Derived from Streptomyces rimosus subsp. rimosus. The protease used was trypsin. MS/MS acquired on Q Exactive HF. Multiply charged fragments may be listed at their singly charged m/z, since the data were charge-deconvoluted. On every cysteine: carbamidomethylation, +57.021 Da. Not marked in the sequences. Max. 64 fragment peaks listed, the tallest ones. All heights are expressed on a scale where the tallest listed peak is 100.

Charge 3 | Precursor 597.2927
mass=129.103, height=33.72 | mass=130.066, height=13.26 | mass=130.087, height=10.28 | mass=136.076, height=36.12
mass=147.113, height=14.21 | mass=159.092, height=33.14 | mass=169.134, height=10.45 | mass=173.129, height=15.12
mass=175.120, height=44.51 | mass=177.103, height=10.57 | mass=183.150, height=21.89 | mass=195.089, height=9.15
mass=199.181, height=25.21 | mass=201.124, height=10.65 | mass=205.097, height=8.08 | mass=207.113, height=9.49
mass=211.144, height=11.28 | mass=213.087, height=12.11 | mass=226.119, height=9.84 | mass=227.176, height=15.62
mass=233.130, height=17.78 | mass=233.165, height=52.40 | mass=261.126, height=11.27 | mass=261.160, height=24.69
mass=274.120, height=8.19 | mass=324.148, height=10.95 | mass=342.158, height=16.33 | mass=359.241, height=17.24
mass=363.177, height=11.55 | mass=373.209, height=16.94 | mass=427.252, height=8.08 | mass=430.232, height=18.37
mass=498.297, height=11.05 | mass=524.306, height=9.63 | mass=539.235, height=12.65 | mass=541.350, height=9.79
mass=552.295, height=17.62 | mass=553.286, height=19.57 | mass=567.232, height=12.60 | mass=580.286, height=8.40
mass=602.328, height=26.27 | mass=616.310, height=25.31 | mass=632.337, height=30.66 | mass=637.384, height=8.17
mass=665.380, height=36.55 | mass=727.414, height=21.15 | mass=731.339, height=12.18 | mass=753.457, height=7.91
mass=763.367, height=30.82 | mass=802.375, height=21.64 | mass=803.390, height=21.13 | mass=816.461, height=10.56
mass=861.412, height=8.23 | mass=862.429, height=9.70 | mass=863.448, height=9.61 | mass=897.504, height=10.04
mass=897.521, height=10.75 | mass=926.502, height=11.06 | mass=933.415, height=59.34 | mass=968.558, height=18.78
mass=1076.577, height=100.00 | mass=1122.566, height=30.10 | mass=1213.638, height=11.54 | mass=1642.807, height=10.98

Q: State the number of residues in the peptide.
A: The peptide has 16 residues.

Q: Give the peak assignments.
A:
ion	m/z
imm. Y	136.076
imm. W	159.092
y1	175.120
a2	177.103
b2	205.097
y3	359.241
y6	602.328
y8	816.461
y10	1076.577
y11	1213.638
y15	1642.807

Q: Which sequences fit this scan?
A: FGDAWHPYTLGADAIR (99%)

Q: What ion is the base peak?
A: It is y10 at m/z 1076.577: the last 10 residues (PYTLGADAIR), charge 1+.

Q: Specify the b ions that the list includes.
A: b2.

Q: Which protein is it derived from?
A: Alkanesulfonate monooxygenase (ssuD1, A0ABY3YTL3), residues 188 to 203.

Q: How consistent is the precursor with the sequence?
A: From the calculated m/z, 597.2934, an error of -1.2 ppm follows.